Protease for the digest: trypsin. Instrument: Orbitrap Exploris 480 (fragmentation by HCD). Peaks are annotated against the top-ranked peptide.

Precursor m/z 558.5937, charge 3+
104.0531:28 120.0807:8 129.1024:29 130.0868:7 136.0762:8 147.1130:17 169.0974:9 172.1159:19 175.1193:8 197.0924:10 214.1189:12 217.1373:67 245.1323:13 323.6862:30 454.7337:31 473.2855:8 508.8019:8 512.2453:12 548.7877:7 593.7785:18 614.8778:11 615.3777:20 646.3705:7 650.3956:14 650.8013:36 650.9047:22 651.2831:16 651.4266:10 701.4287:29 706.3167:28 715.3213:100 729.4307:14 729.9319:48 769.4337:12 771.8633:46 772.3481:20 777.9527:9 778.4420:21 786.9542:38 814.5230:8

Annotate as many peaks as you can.
175.1193 [y1 +R]; 646.3705 [y5]; 323.6862 [y5++]; 454.7337 [y7++ +FD]; 512.2453 [y8++ +D]; 593.7785 [y9++ +Y]; 650.8013 [y10++ +N]; 715.3213 [y11++ +E]; 771.8633 [y12++ +L]; 245.1323 [b2 +ML]; 651.2831 [b5 +ENY]; 706.3167 [y11-H2O++]; 217.1373 [a2]; 104.0531 [Imm-M]; 120.0807 [Imm-F]; 136.0762 [Imm-Y]

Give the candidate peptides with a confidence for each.
MLENYDFDERVSR - almost certain

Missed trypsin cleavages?
Yes; the enzyme missed 1, after R10.